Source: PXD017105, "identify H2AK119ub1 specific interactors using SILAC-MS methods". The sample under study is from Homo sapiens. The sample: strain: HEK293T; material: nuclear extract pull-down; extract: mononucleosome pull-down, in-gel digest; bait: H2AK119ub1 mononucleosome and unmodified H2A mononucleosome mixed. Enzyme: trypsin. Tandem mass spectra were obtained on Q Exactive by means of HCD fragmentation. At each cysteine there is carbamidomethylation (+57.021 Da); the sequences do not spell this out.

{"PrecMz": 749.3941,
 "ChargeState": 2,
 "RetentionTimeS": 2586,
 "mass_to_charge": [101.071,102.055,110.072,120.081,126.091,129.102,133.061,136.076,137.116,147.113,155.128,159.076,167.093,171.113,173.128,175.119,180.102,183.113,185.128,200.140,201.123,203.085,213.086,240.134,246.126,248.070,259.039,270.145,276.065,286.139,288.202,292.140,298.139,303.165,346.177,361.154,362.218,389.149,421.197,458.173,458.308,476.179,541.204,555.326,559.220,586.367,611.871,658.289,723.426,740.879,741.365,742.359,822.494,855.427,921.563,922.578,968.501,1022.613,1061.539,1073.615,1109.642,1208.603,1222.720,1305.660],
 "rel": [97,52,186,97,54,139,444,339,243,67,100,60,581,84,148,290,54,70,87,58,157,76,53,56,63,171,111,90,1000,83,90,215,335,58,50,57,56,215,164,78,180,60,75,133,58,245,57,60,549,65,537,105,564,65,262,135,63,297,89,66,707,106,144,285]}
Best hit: N[Deamidated]CISTVVHQGLIR
ID confidence: very strong, 99%
Elemental formula: C63H108N20O20S; Calculated mass: 1496.7769 Da; Share of listed intensity explained: 57%; From protein: DNA-dependent protein kinase catalytic subunit (PRKDC, P78527); Protein's organism: Homo sapiens; Order not fixed by the main ion series: N1-C2, G10-L11
Labelled peaks:
175.119 y1+
288.202 y2+
458.308 y4+
586.367 y5+
723.426 y6+
362.218 y6++
822.494 y7+
921.563 y8+
1022.613 y9+
1109.642 y10+
555.326 y10++
1222.720 y11+
611.871 y11++
276.065 b2+
389.149 b3+
476.179 b4+
259.039 b2-NH3+
458.173 b4-H2O+
559.220 b5-H2O+
658.289 b6-H2O+
1305.660 b12-H2O+
248.070 a2+
361.154 a3+
740.879 precursor-NH3++
171.113 GL internal
173.128 IS-CO internal
183.113 IS-H2O internal
201.123 IS internal
101.071 immonium Q
110.072 immonium H